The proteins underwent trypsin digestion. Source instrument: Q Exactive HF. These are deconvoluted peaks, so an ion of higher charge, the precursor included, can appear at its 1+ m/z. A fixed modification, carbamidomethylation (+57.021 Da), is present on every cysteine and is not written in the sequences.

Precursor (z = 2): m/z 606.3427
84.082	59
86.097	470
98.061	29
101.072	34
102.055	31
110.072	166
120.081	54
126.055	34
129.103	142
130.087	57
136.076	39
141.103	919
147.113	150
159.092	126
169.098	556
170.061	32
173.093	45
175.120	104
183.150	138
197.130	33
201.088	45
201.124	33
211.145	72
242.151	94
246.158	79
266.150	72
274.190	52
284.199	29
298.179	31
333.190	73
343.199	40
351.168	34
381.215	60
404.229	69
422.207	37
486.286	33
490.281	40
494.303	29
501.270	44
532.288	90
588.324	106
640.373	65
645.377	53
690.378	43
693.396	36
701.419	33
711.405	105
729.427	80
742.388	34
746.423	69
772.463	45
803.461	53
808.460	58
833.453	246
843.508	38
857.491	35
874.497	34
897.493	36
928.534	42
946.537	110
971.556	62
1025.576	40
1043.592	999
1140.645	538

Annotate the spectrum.
immonium K-NH3 = 84.082; immonium L/I = 86.097; immonium Q = 101.072; y1-H2O = 129.103; y1-NH3 = 130.087; a2 = 141.103; y1 = 147.113; immonium W = 159.092; b2 = 169.098; internal PL-CO = 183.150; internal LS = 201.124; internal PL = 211.145; internal LQ = 242.151; b3 = 266.150; internal PLS = 298.179; y2 = 333.190; internal TLQ = 343.199; y3 = 404.229; y4 = 532.288; y5 = 645.377; y6 = 746.423; b8 = 808.460; y7 = 833.453; y8-H2O = 928.534; y8 = 946.537; y9-H2O = 1025.576; y9 = 1043.592; y10 = 1140.645

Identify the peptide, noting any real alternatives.
APPLSTLQAWK
Conf.: 0.99

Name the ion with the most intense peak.
m/z 1043.592 is y9: the last 9 residues (PLSTLQAWK), charge 1+.

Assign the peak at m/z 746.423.
m/z 746.423, ion y6, the last 6 residues (TLQAWK), charge 1+.